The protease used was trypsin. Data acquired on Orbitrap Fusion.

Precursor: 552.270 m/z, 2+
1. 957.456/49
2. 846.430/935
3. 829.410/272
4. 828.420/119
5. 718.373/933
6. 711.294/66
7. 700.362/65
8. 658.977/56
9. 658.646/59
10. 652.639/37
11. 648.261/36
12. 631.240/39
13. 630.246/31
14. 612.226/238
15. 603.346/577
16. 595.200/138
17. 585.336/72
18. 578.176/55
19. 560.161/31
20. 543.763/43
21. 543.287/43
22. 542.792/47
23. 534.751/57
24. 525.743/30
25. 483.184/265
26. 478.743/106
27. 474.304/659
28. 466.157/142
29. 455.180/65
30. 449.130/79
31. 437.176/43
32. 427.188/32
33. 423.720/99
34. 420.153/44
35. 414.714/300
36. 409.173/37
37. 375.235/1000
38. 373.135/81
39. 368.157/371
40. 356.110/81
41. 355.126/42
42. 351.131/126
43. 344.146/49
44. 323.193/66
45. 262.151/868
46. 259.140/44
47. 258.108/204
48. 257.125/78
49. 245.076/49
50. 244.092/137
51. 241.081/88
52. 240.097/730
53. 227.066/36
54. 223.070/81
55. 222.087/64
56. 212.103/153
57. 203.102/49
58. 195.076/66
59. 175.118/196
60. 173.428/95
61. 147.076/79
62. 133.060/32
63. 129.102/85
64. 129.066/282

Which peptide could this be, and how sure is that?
{"EQQDEVISR": "99%"}

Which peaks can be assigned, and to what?
175.118 -> y1 | 227.066 -> internal-DE-H2O | 240.097 -> b2-H2O | 241.081 -> b2-NH3 | 244.092 -> internal-QD | 245.076 -> internal-DE | 257.125 -> internal-QQ | 258.108 -> b2 | 262.151 -> y2 | 344.146 -> internal-DEV | 355.126 -> internal-QDE-H2O | 368.157 -> b3-H2O | 373.135 -> internal-QDE | 375.235 -> y3 | 414.714 -> y7-H2O 2+ | 423.720 -> y7 2+ | 474.304 -> y4 | 478.743 -> y8-H2O 2+ | 483.184 -> b4-H2O | 585.336 -> y5-H2O | 603.346 -> y5 | 612.226 -> b5-H2O | 700.362 -> y6-H2O | 711.294 -> b6-H2O | 718.373 -> y6 | 828.420 -> y7-H2O | 829.410 -> y7-NH3 | 846.430 -> y7 | 957.456 -> y8-NH3

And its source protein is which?
Autonomous glycyl radical cofactor GrcA (grcA, A0A3E2VSF8, Enterocloster citroniae), residues 67 to 75.

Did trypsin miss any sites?
Zero.

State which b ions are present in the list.
b2.